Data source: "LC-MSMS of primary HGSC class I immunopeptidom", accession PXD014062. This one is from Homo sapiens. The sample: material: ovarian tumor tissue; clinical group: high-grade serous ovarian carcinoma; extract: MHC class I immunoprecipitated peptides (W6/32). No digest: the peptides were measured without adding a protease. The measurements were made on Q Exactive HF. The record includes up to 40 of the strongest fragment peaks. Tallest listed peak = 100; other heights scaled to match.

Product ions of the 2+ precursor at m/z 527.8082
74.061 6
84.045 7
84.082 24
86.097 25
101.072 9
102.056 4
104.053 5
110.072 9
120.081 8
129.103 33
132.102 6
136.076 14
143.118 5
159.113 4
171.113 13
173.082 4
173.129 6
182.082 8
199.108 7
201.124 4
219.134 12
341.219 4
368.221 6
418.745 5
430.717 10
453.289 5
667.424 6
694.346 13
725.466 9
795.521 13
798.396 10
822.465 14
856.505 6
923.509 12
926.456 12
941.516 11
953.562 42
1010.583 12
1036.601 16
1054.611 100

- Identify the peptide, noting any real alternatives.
  TPMKKHLSL
Conf.: 99%

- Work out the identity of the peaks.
  74.061 = a1, 84.082 = immonium K-NH3, 86.097 = immonium L/I, 104.053 = immonium M, 110.072 = immonium H, 132.102 = y1, 171.113 = a2, 199.108 = b2, 201.124 = y2-H2O, 219.134 = y2, 418.745 = b7^2+, 725.466 = y6, 856.505 = y7, 923.509 = b8, 953.562 = y8, 1054.611 = precursor